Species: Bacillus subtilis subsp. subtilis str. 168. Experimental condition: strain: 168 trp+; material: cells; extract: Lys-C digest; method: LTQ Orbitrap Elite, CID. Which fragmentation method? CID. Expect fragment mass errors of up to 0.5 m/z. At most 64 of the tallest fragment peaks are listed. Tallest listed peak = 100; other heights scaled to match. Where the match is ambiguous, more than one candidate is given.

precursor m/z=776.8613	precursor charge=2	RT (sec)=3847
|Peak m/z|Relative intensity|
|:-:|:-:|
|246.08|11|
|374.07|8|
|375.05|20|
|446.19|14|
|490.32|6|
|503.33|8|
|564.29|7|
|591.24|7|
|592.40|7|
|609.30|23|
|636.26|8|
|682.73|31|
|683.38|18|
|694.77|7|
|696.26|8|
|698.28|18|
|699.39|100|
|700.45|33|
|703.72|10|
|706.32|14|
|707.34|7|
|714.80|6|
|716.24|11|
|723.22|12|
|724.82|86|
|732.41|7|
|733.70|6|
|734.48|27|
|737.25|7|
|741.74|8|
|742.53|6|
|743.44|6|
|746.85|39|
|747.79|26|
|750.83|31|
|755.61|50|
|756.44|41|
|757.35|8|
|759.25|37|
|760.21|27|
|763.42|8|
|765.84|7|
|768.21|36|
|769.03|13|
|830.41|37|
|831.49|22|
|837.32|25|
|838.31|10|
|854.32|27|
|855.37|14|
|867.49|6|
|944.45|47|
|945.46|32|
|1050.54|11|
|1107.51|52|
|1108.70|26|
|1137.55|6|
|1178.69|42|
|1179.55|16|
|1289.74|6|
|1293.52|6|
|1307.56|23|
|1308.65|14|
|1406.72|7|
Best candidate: (carb)-MAEAYNMPVENIK [70%] or none of these [30%]
Observed mass: 1551.708 Da
Labelled peaks: y3+ +NIK 374.07, y4+ +E 503.33, y6+ +PV 699.39, y7+ +M 830.41, y8+ +N 944.45, y9+ +Y 1107.51, y10+ +A 1178.69, y11+ +E 1307.56, b2+ +(carb)-MA 246.08, b3+ +E 375.05, b4+ +A 446.19, b5+ +Y 609.30, b6+ +N 723.22, b7+ +M 854.32, b9+ +PV 1050.54, b11+ +EN 1293.52, b12+ +I 1406.72, y11-H2O+ 1289.74, b5-H2O+ 591.24, b7-NH3+ 837.32, parent-H2O++ 768.21, y6+ isotope 700.45, y7+ isotope 831.49, b7-NH3+ isotope 838.31, b7+ isotope 855.37, y8+ isotope 945.46, y9+ isotope 1108.70, y10+ isotope 1179.55, y11+ isotope 1308.65